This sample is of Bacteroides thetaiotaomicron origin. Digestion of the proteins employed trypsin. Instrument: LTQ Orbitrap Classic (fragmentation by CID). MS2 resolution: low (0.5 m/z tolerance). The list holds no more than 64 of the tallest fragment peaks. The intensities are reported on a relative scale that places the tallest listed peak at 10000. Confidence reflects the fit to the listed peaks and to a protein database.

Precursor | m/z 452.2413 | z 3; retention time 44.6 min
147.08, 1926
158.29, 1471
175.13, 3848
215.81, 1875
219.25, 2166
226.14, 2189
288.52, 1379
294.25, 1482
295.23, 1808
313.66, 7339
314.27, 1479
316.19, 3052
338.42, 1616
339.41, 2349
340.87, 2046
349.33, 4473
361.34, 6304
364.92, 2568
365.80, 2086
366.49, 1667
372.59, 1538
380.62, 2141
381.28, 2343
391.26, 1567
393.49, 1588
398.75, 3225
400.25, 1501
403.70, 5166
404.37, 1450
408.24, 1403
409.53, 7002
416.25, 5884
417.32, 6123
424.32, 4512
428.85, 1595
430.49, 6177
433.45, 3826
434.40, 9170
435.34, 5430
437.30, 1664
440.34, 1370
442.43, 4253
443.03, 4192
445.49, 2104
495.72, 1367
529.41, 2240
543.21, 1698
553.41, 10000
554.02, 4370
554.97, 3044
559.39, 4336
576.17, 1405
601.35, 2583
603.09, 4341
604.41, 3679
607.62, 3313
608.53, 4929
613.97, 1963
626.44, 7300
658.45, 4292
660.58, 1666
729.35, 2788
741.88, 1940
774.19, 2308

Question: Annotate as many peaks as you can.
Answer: 175.13: y1; 430.49: y4; 215.81: y4(2+); 529.41: y5; 626.44: y6; 349.33: y7(2+); 398.75: y8(2+); 613.97: y12(2+); 226.14: b3; 559.39: b6; 658.45: b7; 553.41: b12-H2O(2+)

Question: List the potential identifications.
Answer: GAPEGFVAPVTPGR
Certainty: 99%

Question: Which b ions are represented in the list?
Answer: b3, b6 and b7.

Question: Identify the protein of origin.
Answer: Large ribosomal subunit protein uL16 (rplP, Q8A483), residues 88 to 101.